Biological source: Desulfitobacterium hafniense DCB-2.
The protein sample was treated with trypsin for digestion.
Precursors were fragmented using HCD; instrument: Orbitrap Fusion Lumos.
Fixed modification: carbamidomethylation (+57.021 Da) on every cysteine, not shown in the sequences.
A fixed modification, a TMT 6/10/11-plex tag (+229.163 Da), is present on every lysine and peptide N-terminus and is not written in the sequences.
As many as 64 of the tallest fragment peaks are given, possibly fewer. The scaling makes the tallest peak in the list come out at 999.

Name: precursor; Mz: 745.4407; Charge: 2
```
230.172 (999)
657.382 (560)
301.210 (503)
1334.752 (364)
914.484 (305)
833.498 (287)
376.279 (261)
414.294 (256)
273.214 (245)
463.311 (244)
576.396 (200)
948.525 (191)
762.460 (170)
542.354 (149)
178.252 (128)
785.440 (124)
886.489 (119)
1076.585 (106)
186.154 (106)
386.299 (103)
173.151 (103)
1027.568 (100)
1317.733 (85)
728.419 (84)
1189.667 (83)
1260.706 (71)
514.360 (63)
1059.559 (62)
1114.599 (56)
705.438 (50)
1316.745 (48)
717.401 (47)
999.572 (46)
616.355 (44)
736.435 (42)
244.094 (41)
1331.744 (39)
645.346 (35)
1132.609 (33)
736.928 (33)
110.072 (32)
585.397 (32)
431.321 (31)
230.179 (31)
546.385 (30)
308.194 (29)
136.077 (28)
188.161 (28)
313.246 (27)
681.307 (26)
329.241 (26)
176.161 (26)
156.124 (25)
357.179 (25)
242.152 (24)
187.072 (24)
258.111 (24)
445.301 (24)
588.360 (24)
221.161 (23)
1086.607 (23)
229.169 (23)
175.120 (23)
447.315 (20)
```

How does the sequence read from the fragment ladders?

Taking the precursor at m/z 745.4407 with its charge of 2+, we get a neutral mass of 1488.867 Da.

The y series goes from the C-terminus, and its starting value is water plus a proton (19.018):
y1 376.279: +357.261 = K(+229.16)
y2 463.311: +87.032 = S
y3 576.396: +113.085 = L/I
y4 705.438: +129.042 = E
y5 762.460: +57.022 = G
y6 833.498: +71.038 = A
y7 948.525: +115.027 = D
y8 1076.585: +128.060 = Q
y9 1189.667: +113.082 = L/I
From the final y ion to the whole peptide (MH+): 300.21 = A with the terminal +229.16

b series, read from the N-terminus, starting from a proton (1.007):
b1 301.210: +300.203 = A with the terminal +229.16
b2 414.294: +113.084 = L/I
b3 542.354: +128.060 = Q
b4 657.382: +115.028 = D
b5 728.419: +71.037 = A
b6 785.440: +57.021 = G
b7 914.484: +129.044 = E
b8 1027.568: +113.084 = L/I
b9 1114.599: +87.031 = S
MH+ less water exceeds the last b ion by 357.26, corresponding to K(+229.16)

The peptide in the match is ALQDAGELSK, at 1488.855 Da by calculation. The ladders do not distinguish L from I.

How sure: 99%
Annotated peaks: 187.072: internal-DA | 230.172: whole tag | 242.152: internal-LQ | 244.094: internal-QD | 258.111: internal-AGE | 273.214: a(1) | 301.210: b(1) | 357.179: internal-LQD | 376.279: y(1) | 386.299: a(2) | 414.294: b(2) | 445.301: y(2)-H2O | 463.311: y(2) | 514.360: a(3) | 542.354: b(3) | 576.396: y(3) | 657.382: b(4) | 705.438: y(4) | 728.419: b(5) | 736.435: p-H2O++ | 736.928: p-NH3++ | 762.460: y(5) | 785.440: b(6) | 833.498: y(6) | 886.489: a(7) | 914.484: b(7) | 948.525: y(7) | 999.572: a(8) | 1027.568: b(8) | 1059.559: y(8)-NH3 | 1076.585: y(8) | 1086.607: a(9) | 1114.599: b(9) | 1189.667: y(9)